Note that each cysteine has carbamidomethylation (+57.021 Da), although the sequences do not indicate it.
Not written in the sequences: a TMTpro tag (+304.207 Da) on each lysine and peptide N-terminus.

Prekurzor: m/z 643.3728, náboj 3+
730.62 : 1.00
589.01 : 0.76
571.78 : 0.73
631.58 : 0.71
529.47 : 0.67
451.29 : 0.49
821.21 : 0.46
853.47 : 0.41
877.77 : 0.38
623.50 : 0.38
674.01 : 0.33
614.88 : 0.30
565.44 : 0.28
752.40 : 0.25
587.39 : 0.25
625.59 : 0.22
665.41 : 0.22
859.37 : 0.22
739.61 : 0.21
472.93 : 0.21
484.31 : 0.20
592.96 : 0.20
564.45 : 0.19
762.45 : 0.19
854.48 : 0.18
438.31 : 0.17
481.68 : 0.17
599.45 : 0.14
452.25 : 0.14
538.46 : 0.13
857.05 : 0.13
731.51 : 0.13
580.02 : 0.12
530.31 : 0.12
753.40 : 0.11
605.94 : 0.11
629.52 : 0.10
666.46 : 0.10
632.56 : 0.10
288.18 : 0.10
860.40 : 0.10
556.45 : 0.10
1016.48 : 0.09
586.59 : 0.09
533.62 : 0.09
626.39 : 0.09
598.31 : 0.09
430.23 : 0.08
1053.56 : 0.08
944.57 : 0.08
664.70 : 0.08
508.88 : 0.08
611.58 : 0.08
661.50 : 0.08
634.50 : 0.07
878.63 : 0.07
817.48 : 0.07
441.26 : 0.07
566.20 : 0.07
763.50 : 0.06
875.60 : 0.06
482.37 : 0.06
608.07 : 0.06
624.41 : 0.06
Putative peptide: EASGLLSLTSTLYLR (99%)
Elemental formula: C80[13C]7H147N19[15N]2O27
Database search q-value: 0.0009
Protein match: Basal cell adhesion molecule (BCAM, P50895)
Residues: 211-225
Measured neutral mass: 1927.097 Da
Peak labels:
288.18: y2
451.29: y3
452.25: y3 M+1
472.93: b7-H2O^2+
529.47: b8-H2O^2+
538.46: b8^2+
564.45: y4
580.02: b9-H2O^2+
589.01: b9^2+
623.50: b10-H2O^2+
665.41: y5
666.46: y5 M+1
674.01: b11-H2O^2+
730.62: b12-H2O^2+
752.40: y6
753.40: y6 M+1
762.45: b5
763.50: b5 M+1
821.21: b13^2+
853.47: y7
854.48: y7 M+1
875.60: b6
877.77: b14^2+
944.57: b7-H2O
1053.56: y9

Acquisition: The sample derives from Homo sapiens. Sample details: material: retina (macular punch inferior to fovea); mixed in multiplex: post-mortem interval 12 h and 18 h, 7 donors; fraction: high pH fraction 32% acetonitrile. The enzyme used for digestion was trypsin. Tandem mass spectra were obtained on Orbitrap Eclipse by means of CID fragmentation. Fragment m/z values are accurate only to about 0.5.